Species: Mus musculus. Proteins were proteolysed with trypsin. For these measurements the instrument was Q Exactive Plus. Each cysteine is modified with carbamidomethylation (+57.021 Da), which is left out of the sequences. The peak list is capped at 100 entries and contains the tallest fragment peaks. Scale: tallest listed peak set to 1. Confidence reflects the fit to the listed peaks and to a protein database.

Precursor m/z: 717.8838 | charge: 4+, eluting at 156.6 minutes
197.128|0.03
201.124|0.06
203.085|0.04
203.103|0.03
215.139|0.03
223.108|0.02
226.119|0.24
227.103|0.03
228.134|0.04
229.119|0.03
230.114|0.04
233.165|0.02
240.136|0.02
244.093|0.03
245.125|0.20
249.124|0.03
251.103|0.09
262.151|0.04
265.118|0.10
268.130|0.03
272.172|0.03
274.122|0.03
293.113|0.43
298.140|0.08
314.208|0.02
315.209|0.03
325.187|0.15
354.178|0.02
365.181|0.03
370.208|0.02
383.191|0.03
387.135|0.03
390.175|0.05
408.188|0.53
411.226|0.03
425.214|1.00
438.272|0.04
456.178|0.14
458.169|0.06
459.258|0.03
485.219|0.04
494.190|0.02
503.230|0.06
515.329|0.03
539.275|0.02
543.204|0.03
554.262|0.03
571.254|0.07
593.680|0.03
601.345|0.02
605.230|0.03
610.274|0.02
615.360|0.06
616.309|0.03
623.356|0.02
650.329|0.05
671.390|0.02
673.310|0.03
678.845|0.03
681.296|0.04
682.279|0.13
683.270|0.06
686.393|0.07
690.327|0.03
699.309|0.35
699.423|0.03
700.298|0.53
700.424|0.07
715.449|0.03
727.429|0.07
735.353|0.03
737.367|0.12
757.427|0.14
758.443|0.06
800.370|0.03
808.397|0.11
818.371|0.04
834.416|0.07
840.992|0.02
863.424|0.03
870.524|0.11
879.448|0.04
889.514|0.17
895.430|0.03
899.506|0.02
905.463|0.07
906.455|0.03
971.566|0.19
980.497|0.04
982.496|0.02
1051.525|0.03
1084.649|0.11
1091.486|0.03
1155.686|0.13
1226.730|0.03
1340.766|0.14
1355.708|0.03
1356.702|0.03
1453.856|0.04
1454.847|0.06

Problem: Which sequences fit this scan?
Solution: MAATQIDSLCPQVINAALTLAARPQSK (99%)

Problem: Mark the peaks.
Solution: 459.258 is y4, 615.360 is y5, 686.393 is y6, 757.427 is y7, 870.524 is y8, 971.566 is y9, 1084.649 is y10, 1155.686 is y11, 1226.730 is y12, 1340.766 is y13, 1453.856 is y14, 727.429 is y14^2, 840.992 is y16^2, 889.514 is y17^2, 203.085 is b2, 274.122 is b3, 503.230 is b5, 616.309 is b6, 818.371 is b8, 1091.486 is b10, 485.219 is b5-H2O, 800.370 is b8-H2O, 325.187 is PQV internal, 370.208 is INAA internal, 438.272 is PQVI internal, 623.356 is PQVINA internal